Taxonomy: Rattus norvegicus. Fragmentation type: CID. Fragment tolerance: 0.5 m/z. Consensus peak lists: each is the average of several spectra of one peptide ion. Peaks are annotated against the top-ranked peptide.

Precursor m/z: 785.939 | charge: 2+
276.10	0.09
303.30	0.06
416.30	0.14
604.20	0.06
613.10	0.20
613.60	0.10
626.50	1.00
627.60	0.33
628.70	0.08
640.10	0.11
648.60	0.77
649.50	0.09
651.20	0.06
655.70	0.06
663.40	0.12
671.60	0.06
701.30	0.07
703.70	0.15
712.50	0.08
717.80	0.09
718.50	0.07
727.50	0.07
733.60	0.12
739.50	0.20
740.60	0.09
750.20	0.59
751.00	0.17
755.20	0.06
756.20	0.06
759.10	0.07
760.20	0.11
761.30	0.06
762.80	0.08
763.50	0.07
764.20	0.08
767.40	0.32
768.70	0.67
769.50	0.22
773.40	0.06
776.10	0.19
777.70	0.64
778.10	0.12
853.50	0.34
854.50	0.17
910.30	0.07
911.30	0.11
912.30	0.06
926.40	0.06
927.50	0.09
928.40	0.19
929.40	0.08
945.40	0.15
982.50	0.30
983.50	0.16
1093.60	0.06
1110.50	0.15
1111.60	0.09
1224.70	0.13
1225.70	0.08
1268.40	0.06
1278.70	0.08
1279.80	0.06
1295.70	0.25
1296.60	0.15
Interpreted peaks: 303.30 y2 | 416.30 y3 | 626.50 y5 | 739.50 y6 | 853.50 y7 | 982.50 y8 | 1110.50 y9 | 1224.70 y10 | 613.10 y10²⁺ | 1295.70 y11 | 648.60 y11²⁺ | 712.50 y12²⁺ | 276.10 b2 | 945.40 b8 | 1093.60 y9-NH3 | 1278.70 y11-NH3 | 701.30 b6-NH3 | 928.40 b8-NH3 | 777.70 p-NH3²⁺ | 627.60 y5 iso1 | 740.60 y6 iso1 | 854.50 y7 iso1 | 929.40 b8-NH3 iso1 | 983.50 y8 iso1 | 1111.60 y9 iso1 | 1225.70 y10 iso1 | 1279.80 y11-NH3 iso1 | 1296.60 y11 iso1
Assignment: FQANQENLPILKR
Estimated confidence: 0.99
Mods: none | Formula: C70H115N21O20 | Theoretical neutral mass: 1569.8627 Da | Bond coverage: 10 of 12 | Protein: Sodium/potassium-transporting ATPase subunit alpha-1 (Atp1a1, P06685) | Residues: 433-445 | Organism: Rattus norvegicus | Order taken from the database: P9-I10, K12-R13